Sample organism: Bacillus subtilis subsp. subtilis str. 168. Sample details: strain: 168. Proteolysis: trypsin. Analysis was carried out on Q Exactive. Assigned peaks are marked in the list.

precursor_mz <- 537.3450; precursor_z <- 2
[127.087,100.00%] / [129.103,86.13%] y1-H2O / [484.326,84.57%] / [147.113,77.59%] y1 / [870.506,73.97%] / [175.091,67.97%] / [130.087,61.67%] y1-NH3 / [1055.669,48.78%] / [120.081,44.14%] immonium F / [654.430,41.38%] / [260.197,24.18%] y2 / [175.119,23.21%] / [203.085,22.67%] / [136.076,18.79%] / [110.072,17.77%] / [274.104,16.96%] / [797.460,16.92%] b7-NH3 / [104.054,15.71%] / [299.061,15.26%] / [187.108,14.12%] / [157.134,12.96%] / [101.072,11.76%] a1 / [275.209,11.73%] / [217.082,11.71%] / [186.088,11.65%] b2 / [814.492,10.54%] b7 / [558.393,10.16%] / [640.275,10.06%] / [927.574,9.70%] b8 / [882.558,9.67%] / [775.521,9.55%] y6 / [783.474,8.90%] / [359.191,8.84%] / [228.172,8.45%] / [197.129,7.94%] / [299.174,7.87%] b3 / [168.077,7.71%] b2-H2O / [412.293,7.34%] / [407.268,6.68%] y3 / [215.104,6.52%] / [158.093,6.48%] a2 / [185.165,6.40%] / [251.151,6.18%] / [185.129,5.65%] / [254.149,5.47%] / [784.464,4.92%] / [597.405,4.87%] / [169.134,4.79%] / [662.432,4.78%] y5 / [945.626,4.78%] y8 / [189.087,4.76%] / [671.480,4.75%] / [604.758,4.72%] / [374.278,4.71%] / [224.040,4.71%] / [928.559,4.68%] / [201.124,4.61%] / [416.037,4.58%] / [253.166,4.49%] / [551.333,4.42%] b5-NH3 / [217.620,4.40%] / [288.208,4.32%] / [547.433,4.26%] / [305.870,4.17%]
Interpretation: QGIIRVFLK 0.99
Mods: none
Calculated mass: 1072.6757 Da
Mass error: -0.2 ppm
Matched intensity: 34%
Observed mass: 1072.675 Da